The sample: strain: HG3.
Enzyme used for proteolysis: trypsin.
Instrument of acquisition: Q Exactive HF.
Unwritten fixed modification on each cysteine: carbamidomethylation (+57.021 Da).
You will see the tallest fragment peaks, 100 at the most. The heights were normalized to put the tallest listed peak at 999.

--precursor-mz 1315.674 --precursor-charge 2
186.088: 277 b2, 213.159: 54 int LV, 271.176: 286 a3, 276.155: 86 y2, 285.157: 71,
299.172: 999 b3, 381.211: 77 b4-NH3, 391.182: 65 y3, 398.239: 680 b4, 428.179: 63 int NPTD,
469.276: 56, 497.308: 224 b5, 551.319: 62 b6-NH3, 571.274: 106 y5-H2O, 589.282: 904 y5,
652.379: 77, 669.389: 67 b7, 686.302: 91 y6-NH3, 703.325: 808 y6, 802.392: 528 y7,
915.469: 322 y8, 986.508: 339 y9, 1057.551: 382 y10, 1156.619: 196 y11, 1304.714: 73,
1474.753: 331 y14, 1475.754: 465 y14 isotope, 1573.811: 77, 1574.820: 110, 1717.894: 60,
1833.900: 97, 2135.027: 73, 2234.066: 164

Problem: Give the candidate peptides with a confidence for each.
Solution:
  NALVVATEDGSVGNFVAAIVNPTDEK (0.99)

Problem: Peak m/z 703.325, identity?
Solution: Ion y6 is the peak at m/z 703.325: the last 6 residues (NPTDEK), charge 1+.